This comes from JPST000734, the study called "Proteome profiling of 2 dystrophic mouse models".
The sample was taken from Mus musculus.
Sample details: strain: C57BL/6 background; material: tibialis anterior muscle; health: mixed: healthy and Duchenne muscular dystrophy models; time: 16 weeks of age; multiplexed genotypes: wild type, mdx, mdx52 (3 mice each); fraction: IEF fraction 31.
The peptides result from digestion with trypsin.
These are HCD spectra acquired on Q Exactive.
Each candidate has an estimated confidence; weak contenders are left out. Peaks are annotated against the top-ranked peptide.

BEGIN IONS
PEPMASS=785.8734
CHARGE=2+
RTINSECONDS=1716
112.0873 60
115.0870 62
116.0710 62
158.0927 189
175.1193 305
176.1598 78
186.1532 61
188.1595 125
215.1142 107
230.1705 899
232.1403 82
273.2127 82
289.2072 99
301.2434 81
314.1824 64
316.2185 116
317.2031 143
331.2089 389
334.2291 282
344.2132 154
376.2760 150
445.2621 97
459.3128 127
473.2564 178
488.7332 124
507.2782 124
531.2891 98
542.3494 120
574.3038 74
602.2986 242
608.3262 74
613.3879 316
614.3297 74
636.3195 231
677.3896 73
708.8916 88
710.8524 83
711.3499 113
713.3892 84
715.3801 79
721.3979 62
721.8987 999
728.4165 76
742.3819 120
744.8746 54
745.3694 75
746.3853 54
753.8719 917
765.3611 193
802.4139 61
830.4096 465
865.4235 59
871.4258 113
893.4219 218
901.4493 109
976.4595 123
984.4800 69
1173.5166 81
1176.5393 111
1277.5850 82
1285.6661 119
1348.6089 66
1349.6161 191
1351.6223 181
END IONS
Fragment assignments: 175.1193 is y(1), 232.1403 is y(2), 331.2089 is y(3), 531.2891 is y(5), 317.2031 is b(1), 507.2782 is b(2), 636.3195 is b(3), 765.3611 is b(4), 893.4219 is b(5), 158.0927 is y(1)-NH3, 215.1142 is y(2)-NH3, 314.1824 is y(3)-NH3, 614.3297 is y(6)-CH4SO, 742.3819 is y(7)-CH4SO, 871.4258 is y(8)-CH4SO, 976.4595 is b(6)-CH4SO, 1176.5393 is b(8)-CH4SO, 289.2072 is a(1), 608.3262 is a(3), 865.4235 is a(5), 753.8719 is parent-CH4SO++, 112.0873 is immonium R-NH3, 230.1705 is whole tag
Suggested sequence: (tmt)-SW(kyn)EEQM(ox)AEVGR
Chance of being right: 0.90
Modifications: a TMT 6/10/11-plex tag on the N-terminus, oxidation to kynurenine on W2 and oxidation on M6
Elemental formula: C62[13C]4H104N17[15N]O24S
Precursor mass error: +1.7 ppm
Share of listed intensity explained: 45%
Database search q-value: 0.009
Organism: Mus musculus
Observed mass: 1569.732 Da
Residues whose order the peaks leave open: A7-E8